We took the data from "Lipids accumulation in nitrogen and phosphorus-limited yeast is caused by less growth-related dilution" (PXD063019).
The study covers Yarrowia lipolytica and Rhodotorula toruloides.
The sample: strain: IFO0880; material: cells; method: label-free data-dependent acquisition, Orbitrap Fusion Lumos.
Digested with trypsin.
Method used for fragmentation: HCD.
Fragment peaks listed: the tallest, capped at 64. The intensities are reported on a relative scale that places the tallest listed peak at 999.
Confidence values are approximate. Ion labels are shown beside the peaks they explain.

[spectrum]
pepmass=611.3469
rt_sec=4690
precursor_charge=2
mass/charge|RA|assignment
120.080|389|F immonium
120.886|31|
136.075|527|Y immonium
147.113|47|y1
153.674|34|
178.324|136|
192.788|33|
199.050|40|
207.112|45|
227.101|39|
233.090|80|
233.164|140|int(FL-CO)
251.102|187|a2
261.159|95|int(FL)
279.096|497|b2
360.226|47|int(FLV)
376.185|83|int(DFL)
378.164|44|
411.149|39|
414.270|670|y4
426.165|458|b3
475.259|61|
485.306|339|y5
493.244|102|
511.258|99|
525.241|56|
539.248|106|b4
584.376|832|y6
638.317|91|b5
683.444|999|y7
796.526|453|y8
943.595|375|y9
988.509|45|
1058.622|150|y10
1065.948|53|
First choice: YDFLVVAPGLK (very strong)
Molecular formula: C60H92N12O15 | Monoisotopic mass: 1220.6805 Da | Cleavages seen: 8 of 10 | Measured neutral mass: 1220.679 Da